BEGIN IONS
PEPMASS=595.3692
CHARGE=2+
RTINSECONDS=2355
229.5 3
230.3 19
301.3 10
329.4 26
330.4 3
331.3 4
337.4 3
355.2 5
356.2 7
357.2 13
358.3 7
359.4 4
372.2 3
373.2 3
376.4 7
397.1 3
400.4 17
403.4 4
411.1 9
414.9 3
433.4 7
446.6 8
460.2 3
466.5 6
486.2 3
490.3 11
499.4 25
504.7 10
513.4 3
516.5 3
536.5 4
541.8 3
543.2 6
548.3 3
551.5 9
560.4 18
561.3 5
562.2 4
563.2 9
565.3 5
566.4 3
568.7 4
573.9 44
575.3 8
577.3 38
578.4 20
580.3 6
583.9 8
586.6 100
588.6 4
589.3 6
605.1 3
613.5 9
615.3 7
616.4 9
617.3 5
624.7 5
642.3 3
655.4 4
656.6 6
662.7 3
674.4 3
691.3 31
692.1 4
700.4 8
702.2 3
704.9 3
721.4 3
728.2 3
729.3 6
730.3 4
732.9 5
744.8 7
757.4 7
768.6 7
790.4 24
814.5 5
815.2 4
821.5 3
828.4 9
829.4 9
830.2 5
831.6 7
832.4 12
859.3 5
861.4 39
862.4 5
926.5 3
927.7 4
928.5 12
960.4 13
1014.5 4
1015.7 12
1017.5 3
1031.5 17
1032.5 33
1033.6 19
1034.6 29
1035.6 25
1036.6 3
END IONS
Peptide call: [TMT6plex]-VAVNSGGK[TMT6plex]
Assignment confidence: firm, 99%
Calculated monoisotopic mass: 1188.7232 Da
Explained intensity: 38%
Bonds covered: 7 of 7
Neutral mass: 1188.724 Da
What each peak is: 301.3 = a1; 329.4 = b1; 372.2 = a2; 376.4 = y1; 400.4 = b2; 433.4 = y2; 490.3 = y3; 499.4 = b3; 577.3 = y4; 586.6 = precursor-H2O(2+); 613.5 = b4; 674.4 = y5-NH3; 691.3 = y5; 692.1 = y5 isotope; 700.4 = b5; 757.4 = b6; 790.4 = y6; 814.5 = b7; 861.4 = y7; 862.4 = y7 isotope

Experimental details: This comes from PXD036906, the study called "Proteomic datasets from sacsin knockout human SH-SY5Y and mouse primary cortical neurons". Species: Mus musculus. Proteolytic enzyme: trypsin. Peptide fragmentation: CID. MS2 resolution: low (0.5 m/z tolerance).